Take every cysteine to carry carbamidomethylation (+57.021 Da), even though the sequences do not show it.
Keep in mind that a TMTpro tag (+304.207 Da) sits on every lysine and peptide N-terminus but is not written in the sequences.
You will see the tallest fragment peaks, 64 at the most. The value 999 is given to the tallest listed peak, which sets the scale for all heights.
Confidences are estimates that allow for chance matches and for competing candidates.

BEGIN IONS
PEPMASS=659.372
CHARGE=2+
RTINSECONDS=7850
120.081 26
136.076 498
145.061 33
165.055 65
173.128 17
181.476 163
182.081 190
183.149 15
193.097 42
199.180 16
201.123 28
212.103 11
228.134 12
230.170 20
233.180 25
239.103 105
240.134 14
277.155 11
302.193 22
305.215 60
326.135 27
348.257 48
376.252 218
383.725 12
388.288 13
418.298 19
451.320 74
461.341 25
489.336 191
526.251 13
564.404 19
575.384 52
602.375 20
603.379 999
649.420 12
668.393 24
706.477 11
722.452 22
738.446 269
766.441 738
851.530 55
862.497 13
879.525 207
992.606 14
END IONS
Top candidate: AINYLISGY, probability 99%
Mods: only the fixed ones; Elemental formula: C56[13C]7H97N11[15N]2O17; From protein: Pregnancy zone protein (Pzp, Q61838); Precursor neutral mass: 1316.729 Da; Peptide ends: one end was not made by the enzyme
Annotated peaks:
imm Y: 136.076
internal SG: 145.061
internal IS-CO: 173.128
y1: 182.081
internal IS: 201.123
internal IN: 228.134
y2: 239.103
internal YL: 277.155
cleaved tag: 305.215
y3: 326.135
a1: 348.257
b1: 376.252
a2: 461.341
b2: 489.336
a3: 575.384
b3: 603.379
a4: 738.446
b4: 766.441
a5: 851.530
b5-NH3: 862.497
b5: 879.525
b6: 992.606

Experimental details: The study covers Homo sapiens and Mus musculus. Sample conditions: run type: fraction series; material: hippocampus; tmt channels: wild type and Crbn knockout mice (4 each); fraction: 4. The protease here was trypsin. The peptide ions were fragmented by HCD; the mass spectrometer was Orbitrap Eclipse.